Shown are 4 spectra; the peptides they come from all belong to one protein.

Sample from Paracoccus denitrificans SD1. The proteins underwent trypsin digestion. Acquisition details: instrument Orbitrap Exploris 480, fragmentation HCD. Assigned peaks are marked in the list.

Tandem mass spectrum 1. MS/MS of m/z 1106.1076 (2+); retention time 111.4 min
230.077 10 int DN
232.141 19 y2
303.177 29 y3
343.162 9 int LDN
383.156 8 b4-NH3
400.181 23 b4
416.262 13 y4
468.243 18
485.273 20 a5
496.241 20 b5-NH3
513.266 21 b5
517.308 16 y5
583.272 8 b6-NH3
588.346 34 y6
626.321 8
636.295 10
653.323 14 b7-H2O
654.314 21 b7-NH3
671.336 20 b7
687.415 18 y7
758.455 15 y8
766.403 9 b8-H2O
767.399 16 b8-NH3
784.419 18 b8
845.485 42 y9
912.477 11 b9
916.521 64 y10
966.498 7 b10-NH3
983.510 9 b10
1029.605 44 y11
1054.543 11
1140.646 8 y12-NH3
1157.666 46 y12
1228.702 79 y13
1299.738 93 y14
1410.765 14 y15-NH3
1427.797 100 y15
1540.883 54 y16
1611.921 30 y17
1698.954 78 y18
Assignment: GLDNISALQAAQLASAVATLAGR
Confidence: very high, 99%
Not ruled out: nothing close

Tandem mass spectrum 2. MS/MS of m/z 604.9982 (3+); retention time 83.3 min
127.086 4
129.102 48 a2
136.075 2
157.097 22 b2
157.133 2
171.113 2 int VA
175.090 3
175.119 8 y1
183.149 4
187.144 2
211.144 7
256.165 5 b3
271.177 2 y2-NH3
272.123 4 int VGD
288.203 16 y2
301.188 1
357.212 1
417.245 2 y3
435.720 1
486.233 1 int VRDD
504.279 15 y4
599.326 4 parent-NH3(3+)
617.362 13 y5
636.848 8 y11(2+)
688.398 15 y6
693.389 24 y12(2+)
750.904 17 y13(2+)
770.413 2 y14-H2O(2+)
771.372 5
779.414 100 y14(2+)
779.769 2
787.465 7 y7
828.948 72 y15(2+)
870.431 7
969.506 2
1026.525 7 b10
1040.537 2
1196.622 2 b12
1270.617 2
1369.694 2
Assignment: GVVGDIVRDDVALSELR
Confidence: very high, 99%
Not ruled out: nothing close

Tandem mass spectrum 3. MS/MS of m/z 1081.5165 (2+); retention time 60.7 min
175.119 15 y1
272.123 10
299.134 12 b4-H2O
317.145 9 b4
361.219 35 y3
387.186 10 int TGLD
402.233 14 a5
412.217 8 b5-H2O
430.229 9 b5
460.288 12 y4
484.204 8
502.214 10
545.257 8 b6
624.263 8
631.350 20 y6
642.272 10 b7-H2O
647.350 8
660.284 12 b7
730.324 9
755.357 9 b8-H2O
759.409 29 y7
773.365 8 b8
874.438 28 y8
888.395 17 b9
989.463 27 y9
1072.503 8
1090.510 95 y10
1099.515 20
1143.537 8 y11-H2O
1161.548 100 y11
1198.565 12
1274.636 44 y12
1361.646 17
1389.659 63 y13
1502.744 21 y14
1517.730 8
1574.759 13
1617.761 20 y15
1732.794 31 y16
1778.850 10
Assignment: ASTGLDDLDLATDDQGNVSVR
Confidence: very high, 99%
Not ruled out: nothing close

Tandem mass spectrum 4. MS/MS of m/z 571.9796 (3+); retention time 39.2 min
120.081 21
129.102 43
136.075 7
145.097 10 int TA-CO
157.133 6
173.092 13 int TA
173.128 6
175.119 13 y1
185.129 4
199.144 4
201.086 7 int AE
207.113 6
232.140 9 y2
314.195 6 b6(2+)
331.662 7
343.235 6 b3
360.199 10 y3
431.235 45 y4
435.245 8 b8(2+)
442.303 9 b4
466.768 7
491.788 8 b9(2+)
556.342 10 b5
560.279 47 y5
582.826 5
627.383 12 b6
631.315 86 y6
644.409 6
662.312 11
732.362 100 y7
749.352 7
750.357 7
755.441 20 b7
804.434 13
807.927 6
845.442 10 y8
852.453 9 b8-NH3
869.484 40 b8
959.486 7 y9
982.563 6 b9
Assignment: KLTVNAQNLTAEAQGR
Confidence: very high, 99%
Not ruled out: nothing close

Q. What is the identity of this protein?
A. Translocation and assembly module TamB C-terminal domain-containing protein (Pden_2678, A1B5H1).